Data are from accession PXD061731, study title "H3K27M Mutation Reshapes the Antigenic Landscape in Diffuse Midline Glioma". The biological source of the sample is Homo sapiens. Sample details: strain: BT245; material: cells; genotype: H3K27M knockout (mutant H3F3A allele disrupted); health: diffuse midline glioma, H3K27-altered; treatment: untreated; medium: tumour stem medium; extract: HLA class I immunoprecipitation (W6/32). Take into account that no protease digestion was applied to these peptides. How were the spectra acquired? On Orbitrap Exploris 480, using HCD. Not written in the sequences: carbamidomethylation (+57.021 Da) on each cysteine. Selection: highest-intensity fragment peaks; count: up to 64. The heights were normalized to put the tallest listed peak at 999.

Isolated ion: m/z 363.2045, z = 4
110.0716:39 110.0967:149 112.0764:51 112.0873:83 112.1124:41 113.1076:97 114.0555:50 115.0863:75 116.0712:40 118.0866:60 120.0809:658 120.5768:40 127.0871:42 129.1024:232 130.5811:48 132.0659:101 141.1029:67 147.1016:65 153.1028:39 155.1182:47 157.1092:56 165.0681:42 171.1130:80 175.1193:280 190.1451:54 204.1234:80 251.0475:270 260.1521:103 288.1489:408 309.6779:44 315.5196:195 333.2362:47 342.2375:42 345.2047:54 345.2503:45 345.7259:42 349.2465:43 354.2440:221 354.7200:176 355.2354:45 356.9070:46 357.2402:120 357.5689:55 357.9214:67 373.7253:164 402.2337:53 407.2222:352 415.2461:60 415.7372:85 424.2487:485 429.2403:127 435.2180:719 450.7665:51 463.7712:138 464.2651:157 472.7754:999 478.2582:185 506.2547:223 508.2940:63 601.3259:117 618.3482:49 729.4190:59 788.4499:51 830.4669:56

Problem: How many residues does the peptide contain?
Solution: Its length is 11 residues.

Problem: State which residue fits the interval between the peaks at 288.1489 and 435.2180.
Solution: Delta = 147.0691; match: phenylalanine (F) (residue mass 147.0684).

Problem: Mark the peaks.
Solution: 175.1193 is y(1) +R | 618.3482 is y(4) +TWR | 309.6779 is y(4)^2 | 373.7253 is y(5)^2 +K | 424.2487 is y(6)^2 +T | 472.7754 is y(7)^2 +P | 315.5196 is y(7)^3 | 508.2940 is y(8)^2 +A | 288.1489 is b(2) +RM | 435.2180 is b(3) +F | 506.2547 is b(4) +A | 157.1092 is y(1)-H2O | 601.3259 is y(4)-NH3 | 729.4190 is y(5)-NH3 | 830.4669 is y(6)-NH3 | 415.2461 is y(6)-H2O^2 | 415.7372 is y(6)-NH3^2 | 463.7712 is y(7)-H2O^2 | 464.2651 is y(7)-NH3^2 | 260.1521 is a(2) | 407.2222 is a(3) | 478.2582 is a(4) | 112.0873 is imm(R-NH3) | 120.0809 is imm(F)

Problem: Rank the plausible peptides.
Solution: RMFAPTKTWRR (99%)

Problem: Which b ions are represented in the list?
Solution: b2, b3 and b4.